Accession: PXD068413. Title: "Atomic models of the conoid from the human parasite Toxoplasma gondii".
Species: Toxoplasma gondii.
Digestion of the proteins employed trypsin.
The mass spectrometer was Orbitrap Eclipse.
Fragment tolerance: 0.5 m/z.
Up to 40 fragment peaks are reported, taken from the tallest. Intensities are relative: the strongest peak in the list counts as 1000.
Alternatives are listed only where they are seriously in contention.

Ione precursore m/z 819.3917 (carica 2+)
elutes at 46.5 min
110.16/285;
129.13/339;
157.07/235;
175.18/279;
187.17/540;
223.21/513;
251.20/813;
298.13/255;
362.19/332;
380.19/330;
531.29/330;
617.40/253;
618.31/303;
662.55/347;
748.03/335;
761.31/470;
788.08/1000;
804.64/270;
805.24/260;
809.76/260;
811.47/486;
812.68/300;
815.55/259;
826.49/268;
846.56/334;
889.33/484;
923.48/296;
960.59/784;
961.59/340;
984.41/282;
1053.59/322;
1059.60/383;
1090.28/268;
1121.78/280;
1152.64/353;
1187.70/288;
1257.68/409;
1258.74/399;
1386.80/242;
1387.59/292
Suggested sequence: SYEAQVAQLQEESR
Assignment confidence: 99%
Modifications: none
Chemical formula: C68H108N20O27
Calculated mass: 1636.7693 Da
Precursor mass error: -0.3 ppm
Intensity explained: 37%
Cleavages seen: 8 of 13
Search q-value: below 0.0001
From protein: Centrosome-associated protein CEP250 (CEP250, S8GH32)
Position in protein: 3375-3388
Neutral mass: 1636.769 Da
Assignments:
| m/z | ion |
|---|---|
| 157.07 | y1-H2O |
| 175.18 | y1 |
| 223.21 | a2 |
| 251.20 | b2 |
| 362.19 | b3-H2O |
| 380.19 | b3 |
| 761.31 | y6 |
| 889.33 | y7 |
| 960.59 | y8 |
| 961.59 | y8 13C |
| 1059.60 | y9 |
| 1187.70 | y10 |
| 1387.59 | y12 |